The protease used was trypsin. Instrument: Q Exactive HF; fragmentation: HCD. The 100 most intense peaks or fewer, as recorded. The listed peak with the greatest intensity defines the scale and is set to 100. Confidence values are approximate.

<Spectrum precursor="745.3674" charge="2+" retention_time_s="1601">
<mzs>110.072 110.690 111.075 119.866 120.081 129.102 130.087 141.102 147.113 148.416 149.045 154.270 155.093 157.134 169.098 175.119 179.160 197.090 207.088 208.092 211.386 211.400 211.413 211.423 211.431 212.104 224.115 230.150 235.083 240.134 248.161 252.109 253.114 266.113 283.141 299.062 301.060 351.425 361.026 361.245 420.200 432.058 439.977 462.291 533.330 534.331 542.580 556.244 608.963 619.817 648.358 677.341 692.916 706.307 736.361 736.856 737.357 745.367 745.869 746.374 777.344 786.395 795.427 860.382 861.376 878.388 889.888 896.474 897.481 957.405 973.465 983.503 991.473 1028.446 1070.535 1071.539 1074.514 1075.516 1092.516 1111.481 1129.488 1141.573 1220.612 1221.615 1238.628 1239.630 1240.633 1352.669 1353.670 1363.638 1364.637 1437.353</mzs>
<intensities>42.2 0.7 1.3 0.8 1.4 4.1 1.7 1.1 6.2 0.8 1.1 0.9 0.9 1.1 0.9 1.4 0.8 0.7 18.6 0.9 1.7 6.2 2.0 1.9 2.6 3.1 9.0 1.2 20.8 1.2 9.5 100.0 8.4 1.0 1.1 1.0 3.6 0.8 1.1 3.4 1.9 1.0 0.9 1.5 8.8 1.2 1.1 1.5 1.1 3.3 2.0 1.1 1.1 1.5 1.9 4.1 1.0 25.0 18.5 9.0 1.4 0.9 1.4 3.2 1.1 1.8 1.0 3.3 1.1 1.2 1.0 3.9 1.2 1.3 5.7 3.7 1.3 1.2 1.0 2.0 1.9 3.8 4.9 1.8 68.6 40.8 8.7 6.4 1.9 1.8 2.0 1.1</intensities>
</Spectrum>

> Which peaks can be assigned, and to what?
147.113 [y1 +K], 248.161 [y2 +T], 361.245 [y3 +L], 462.291 [y4 +T], 533.330 [y5 +A], 648.358 [y6 +D], 795.427 [y7 +F], 896.474 [y8 +T], 983.503 [y9 +S], 1070.535 [y10 +S], 1141.573 [y11 +A], 1238.628 [y12 +P], 619.817 [y12^2], 1352.669 [y13 +N], 252.109 [b2 +HN], 420.200 [b4 +PA], 957.405 [b9], 1028.446 [b10 +A], 1129.488 [b11 +T], 129.102 [y1-H2O], 130.087 [y1-NH3], 230.150 [y2-H2O], 1220.612 [y12-H2O], 235.083 [b2-NH3], 1111.481 [b11-H2O], 556.244 [b11-H2O^2], 224.115 [a2], 736.361 [precursor-H2O^2], 736.856 [precursor-NH3^2], 745.367 [precursor^2], 141.102 [int(PA-CO)], 169.098 [int(PA)], 212.104 [int(NP)], 283.141 [int(NPA)], 110.072 [immonium H], 120.081 [immonium F], 111.075 [immonium H+i], 253.114 [b2+i], 534.331 [y5+i], 737.357 [precursor-NH3^2+i], 745.869 [precursor^2+i], 746.374 [precursor^2+2i], 897.481 [y8+i], 1071.539 [y10+i], 1221.615 [y12-H2O+i], 1239.630 [y12+i], 1240.633 [y12+2i], 1353.670 [y13+i]

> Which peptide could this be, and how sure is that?
HNPASSTFDATLTK
Conf.: confident, 99%
Lower-ranked matches: none close

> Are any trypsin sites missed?
No site was missed.

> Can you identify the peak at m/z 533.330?
m/z 533.330 is y5: the last 5 residues (ATLTK), charge 1+.

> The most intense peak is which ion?
m/z: 252.109 | Ion: b2 | Description: the first 2 residues (HN), charge 1+

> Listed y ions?
y1, y2, y3, y4, y5, y6, y7, y8, y9, y10, y11, y12 and y13.